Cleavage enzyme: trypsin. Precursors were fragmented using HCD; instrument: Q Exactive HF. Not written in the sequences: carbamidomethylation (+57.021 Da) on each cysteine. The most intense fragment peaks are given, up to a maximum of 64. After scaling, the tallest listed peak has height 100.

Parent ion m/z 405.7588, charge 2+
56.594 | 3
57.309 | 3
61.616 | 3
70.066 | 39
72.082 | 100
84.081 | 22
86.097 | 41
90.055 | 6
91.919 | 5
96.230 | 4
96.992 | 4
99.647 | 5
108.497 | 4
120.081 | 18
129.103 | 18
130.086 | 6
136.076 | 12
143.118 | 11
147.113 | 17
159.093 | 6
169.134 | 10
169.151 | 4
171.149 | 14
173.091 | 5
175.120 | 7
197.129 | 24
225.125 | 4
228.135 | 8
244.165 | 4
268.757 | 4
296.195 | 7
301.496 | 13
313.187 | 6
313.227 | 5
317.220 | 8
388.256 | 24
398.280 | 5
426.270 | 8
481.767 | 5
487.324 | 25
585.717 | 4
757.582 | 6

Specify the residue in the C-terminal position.
Residue: lysine (K).

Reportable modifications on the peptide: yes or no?
Yes, as follows: cyclisation to pyroglutamate on the N-terminus.

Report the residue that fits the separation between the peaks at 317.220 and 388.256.
They sit 71.036 apart, and that matches alanine (A) (residue mass 71.037).

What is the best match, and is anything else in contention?
[-17.0265]-QLVVAGIK, 98%

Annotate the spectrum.
ion	m/z
imm V	72.082
imm K-NH3	84.081
imm L/I	86.097
y(1)-H2O	129.103
y(1)-NH3	130.086
y(1)	147.113
a(2)	197.129
b(2)	225.125
int VAG	228.135
y(5)++	244.165
a(3)	296.195
y(3)	317.220
y(4)	388.256
y(5)	487.324

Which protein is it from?
Multifunctional oxoglutarate decarboxylase/oxoglutarate dehydrogenase thiamine pyrophosphate-binding subunit/dihydrolipoyllysine-residue succinyltransferase subunit (OGH68_24680, A0ABY6IBF5), residues 252 to 259.